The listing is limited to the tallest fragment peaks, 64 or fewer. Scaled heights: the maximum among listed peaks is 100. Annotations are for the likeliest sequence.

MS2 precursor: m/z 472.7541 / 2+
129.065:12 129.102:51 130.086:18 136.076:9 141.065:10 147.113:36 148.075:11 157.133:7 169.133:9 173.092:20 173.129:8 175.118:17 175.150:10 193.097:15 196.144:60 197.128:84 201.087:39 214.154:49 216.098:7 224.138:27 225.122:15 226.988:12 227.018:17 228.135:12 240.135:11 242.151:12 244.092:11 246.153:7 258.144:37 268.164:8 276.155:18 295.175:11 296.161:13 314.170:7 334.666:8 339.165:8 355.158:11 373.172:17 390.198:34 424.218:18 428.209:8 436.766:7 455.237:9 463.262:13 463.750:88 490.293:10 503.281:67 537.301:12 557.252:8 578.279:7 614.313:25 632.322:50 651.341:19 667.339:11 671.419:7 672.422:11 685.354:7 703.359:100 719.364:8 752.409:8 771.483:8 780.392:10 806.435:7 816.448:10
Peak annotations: y(1) (147.113), y(2) (276.155), y(3) (390.198), y(4) (503.281), y(5) (632.322), y(6) (703.359), y(7) (816.448), b(2) (242.151), y(1)-18 (129.102), y(1)-17 (130.086), y(2)-18 (258.144), y(3)-17 (373.172), y(5)-18 (614.313), y(6)-18 (685.354), b(2)-18 (224.138), b(2)-17 (225.122), b(3)-18 (295.175), b(3)-17 (296.161), b(4)-18 (424.218), b(5)-18 (537.301), b(6)-18 (651.341), b(7)-18 (780.392), a(2) (214.154), p-18^2 (463.750), int(AE-28) (173.092), int(AE) (201.087), int(NE-28) (216.098), int(LN) (228.135), int(NE) (244.092), int(LAE) (314.170)
Leading candidate: QLAELNEK
Confidence in the match: very high, 99%
Mods: none | Explained intensity: 65% | Source protein: Serine/arginine repetitive matrix protein 2 (SRRM2, Q9UQ35) | Position in protein: 123-130 | Observed mass: 943.494 Da

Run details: Derived from Homo sapiens. Recorded for this sample: treatment: bait: KAT6A-P300 fusion. Cleavage enzyme: trypsin. Acquisition: HCD on Orbitrap Exploris 480.